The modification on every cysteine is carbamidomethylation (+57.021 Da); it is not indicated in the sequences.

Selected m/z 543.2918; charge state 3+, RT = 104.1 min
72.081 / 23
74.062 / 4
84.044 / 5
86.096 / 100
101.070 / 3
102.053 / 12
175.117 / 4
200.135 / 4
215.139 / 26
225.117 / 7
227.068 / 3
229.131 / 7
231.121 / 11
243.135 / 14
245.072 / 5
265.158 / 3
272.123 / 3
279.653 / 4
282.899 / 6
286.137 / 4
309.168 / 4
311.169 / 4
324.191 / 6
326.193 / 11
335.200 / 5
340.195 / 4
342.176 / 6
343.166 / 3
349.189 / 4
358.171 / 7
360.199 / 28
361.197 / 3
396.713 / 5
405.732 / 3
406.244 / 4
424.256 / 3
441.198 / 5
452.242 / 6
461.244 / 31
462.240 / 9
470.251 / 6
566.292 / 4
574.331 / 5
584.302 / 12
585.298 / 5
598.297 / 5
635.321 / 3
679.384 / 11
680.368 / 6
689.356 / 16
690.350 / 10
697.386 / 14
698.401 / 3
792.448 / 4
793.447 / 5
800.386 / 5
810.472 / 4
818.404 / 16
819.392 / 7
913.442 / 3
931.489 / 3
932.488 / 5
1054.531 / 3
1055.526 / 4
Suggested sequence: EIVQNILEDLTGQR
Confidence in the match: 0.60
Next best: ELVQNILEDLTGQR (0.35)
Precursor neutral mass: 1626.854 Da
Fragment matches, assuming the first: 86.096 [immonium L/I]; 461.244 [y(4)]; 360.199 [y(3)]; 215.139 [a(2)]; 72.081 [immonium V]; 689.356 [y(6)]; 818.404 [y(7)]; 243.135 [b(2)]; 697.386 [b(6)]; 584.302 [b(5)]; 679.384 [b(6)-H2O]; 324.191 [b(3)-H2O]; 680.368 [b(6)-NH3]; 452.242 [b(4)-H2O]; 342.176 [int VQN]; 574.331 [y(5)]; 800.386 [y(7)-H2O]; 793.447 [b(7)-NH3]; 84.044 [immonium E-H2O]; 175.117 [y(1)]; 810.472 [b(7)]; 1055.526 [b(9)+i]; 792.448 [b(7)-H2O]; 566.292 [b(5)-H2O]; 1054.531 [b(9)]; 343.166 [y(3)-NH3]; 101.070 [immonium Q]; 931.489 [y(8)]; 635.321 [y(11)-NH3²⁺]

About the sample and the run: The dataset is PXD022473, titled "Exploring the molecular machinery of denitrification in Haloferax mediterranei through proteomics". Material from Haloferax mediterranei ATCC 33500 was analysed. Sample conditions: strain: R-4 (ATCC 33500); material: membrane fraction (detergent micelles); genotype: wild type; treatment: anaerobic with 50 mM nitrate (denitrifying); time: 6 days anaerobic incubation; medium: 20% salt water with 0.5% yeast extract; extract: Triton X-100 solubilised membrane proteins; method: reversed-phase peptide LC, positive ESI QTOF, Auto MS/MS. Enzyme: trypsin. Fragmented using CID.